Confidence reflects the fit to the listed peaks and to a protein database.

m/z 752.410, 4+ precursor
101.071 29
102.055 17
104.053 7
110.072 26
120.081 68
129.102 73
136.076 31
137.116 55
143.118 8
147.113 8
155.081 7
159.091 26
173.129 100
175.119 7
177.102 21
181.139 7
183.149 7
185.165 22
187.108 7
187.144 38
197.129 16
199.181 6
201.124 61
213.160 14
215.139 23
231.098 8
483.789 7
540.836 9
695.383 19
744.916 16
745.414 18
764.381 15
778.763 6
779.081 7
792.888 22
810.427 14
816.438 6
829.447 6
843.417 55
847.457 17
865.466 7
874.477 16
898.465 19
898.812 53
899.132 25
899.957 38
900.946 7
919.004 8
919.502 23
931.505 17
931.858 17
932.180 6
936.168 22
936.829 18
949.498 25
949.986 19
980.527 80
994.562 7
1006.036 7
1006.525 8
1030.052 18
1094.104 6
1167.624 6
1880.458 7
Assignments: 175.119 is y1 | 695.383 is y13²⁺ | 744.916 is y14²⁺ | 810.427 is y15²⁺ | 874.477 is y16²⁺ | 980.527 is y18²⁺ | 1030.052 is y19²⁺ | 1094.104 is y20²⁺ | 1167.624 is y21²⁺ | 778.763 is y21³⁺ | 898.465 is y24³⁺ | 936.168 is y25³⁺ | 201.124 is b2 | 865.466 is y16-H2O²⁺ | 173.129 is a2 | 101.071 is imm. Q | 102.055 is imm. E | 104.053 is imm. M | 120.081 is imm. F | 745.414 is y14²⁺ iso1
Proposed sequence: TVITEEFKVPDKMVGFIIGRGGEQISR [0.90]
Modifications: none | Elemental formula: C134H220N36O40S | Backbone bonds with an ion: 11 of 26 | Source protein: Far upstream element-binding protein 3 (FUBP3, Q96I24) | Protein positions: 76-102 | Neutral mass: 3005.611 Da

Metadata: The sample material stems from Homo sapiens. The sample: strain: MCF-7; material: cell lysate; method: SILAC, Q Exactive; silac pair: MCF-7 vs MCF-7 control. Peptides were produced with trypsin as the protease. MS/MS fragmentation: HCD.